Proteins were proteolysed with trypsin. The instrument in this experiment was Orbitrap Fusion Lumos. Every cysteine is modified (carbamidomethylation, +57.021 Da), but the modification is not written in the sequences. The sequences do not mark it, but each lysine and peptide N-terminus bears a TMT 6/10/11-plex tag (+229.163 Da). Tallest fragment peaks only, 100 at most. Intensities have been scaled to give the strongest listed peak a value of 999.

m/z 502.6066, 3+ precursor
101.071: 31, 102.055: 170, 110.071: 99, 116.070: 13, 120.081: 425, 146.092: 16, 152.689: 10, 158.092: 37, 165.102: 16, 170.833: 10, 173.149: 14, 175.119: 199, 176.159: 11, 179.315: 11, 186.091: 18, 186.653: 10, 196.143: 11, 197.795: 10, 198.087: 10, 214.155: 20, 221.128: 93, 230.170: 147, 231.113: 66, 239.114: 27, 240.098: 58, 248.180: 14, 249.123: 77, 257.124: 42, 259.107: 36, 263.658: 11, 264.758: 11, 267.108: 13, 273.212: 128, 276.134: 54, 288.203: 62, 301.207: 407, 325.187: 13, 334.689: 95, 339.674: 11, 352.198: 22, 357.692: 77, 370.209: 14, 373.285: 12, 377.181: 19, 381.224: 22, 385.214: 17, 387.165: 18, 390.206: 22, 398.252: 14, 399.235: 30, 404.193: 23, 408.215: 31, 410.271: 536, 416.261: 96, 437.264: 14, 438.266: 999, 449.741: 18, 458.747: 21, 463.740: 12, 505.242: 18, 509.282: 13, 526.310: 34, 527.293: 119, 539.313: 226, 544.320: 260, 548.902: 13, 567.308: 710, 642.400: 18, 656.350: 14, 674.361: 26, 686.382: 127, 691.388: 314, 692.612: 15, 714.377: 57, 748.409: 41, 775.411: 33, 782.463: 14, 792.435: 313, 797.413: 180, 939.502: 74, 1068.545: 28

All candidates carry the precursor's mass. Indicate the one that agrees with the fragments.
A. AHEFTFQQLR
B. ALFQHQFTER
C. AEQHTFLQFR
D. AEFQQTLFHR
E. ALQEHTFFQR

Choice A, AHEFTFQQLR. Tally of matched b and y ions: 14 for A, 2 for B, 2 for C, 2 for D and 2 for E.

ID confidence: very high
Ion assignments: 101.071 immonium Q | 102.055 immonium E | 110.071 immonium H | 120.081 immonium F | 158.092 y1-NH3 | 175.119 y1 | 221.128 internal FT-CO | 230.170 tag ion | 231.113 internal FT-H2O | 239.114 internal HE-CO | 249.123 internal FT | 257.124 internal QQ | 267.108 internal HE | 273.212 a1 | 276.134 internal FQ | 288.203 y2 | 301.207 b1 | 357.692 b4++ | 370.209 internal QQL | 377.181 internal TFQ | 398.252 y3-H2O | 399.235 y3-NH3 | 404.193 internal FQQ | 408.215 b5++ | 410.271 a2 | 416.261 y3 | 438.266 b2 | 505.242 internal TFQQ | 526.310 y4-H2O | 527.293 y4-NH3 | 539.313 a3 | 544.320 y4 | 567.308 b3 | 674.361 y5-NH3 | 686.382 a4 | 691.388 y5 | 714.377 b4 | 775.411 y6-NH3 | 792.435 y6 | 797.413 b5-H2O | 939.502 y7 | 1068.545 y8